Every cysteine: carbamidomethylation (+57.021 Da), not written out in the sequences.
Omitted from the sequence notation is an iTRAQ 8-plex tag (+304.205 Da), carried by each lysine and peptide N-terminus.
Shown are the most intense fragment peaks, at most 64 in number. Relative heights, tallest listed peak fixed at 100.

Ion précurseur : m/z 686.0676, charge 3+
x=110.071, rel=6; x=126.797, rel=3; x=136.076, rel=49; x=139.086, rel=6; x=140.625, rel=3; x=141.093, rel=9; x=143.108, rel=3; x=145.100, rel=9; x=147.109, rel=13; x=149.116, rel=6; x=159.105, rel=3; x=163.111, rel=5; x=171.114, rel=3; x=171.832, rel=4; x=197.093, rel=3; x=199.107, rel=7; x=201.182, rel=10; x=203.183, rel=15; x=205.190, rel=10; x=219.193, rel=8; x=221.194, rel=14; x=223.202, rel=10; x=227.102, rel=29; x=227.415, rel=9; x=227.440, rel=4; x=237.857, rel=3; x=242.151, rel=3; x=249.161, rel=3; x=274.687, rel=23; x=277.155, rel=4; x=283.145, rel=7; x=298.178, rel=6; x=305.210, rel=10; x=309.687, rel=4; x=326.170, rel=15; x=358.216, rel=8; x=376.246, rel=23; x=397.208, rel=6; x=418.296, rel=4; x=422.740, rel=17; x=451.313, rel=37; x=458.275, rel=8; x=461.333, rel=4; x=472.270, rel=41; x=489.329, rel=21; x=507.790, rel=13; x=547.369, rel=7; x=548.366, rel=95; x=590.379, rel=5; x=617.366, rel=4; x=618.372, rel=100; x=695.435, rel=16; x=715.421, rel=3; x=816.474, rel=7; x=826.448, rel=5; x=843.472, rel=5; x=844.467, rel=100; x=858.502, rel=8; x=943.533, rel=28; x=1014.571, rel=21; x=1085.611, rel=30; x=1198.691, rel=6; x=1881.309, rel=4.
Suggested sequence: ALEPEVAALYFPK
ID confidence: very high
Modifications: only the fixed ones | Calculated monoisotopic mass: 2055.1866 Da | Intensity explained: 69% | Cleavages seen: 12 of 12 | Measured neutral mass: 2055.181 Da | Order not fixed by the main ion series: none
Interpreted peaks:
* 136.076 = immonium Y
* 199.107 = internal-EP-CO
* 227.102 = internal-EP
* 274.687 = y2++
* 305.210 = whole tag
* 326.170 = internal-PEV
* 376.246 = b1
* 397.208 = internal-PEVA
* 451.313 = y1
* 461.333 = a2
* 489.329 = b2
* 548.366 = y2
* 590.379 = a3
* 618.372 = b3
* 695.435 = y3
* 715.421 = b4
* 816.474 = a5
* 826.448 = b5-H2O
* 844.467 = b5
* 858.502 = y4
* 943.533 = b6
* 1014.571 = b7
* 1085.611 = b8
* 1198.691 = b9

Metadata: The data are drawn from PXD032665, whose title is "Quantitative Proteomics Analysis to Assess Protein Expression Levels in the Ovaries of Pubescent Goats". The biological material was derived from Capra hircus. The sample: strain: Anhui white goat; material: ovary; itraq mix: prepubertal and pubertal ovaries. The digesting enzyme was trypsin. Analysis was carried out on Q Exactive HF.